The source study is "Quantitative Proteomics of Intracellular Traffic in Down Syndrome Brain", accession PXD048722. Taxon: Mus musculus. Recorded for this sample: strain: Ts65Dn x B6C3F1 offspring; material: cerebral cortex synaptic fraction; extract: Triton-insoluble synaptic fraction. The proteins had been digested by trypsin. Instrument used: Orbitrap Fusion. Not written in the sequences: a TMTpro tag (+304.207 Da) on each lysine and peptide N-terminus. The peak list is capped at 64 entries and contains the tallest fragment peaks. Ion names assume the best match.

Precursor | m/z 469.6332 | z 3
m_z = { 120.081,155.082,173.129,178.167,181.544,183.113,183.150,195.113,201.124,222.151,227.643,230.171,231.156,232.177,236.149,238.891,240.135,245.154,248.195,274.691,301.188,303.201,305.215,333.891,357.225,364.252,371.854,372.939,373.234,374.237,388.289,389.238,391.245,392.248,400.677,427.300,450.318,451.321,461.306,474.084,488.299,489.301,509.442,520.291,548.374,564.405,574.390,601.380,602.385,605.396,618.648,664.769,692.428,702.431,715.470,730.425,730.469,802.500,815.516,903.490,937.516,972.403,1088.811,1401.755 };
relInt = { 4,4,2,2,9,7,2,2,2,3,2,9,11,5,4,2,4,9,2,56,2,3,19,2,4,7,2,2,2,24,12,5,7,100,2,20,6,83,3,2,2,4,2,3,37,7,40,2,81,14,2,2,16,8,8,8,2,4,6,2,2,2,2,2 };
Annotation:
ion	m/z
int GP	155.082
int LS-CO	173.129
int LS-H2O	183.113
int LS	201.124
y2++	274.691
y3++	303.201
cleaved tag	305.215
a1	364.252
b1	392.248
y1	451.321
a2	461.306
b2	489.301
y2	548.374
a3	574.390
b3	602.385
y3	605.396
y4	692.428
b4	715.470
b5	802.500
Peptide matches:
1) SPILSGPK, 0.99
Modified residues: only the fixed ones | Formula: C52[13C]14H113N11[15N]4O17 | Precursor mass error: -0.9 ppm | Matched intensity: 69% | Bond coverage: 7 of 7 | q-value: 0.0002 | Organism: Mus musculus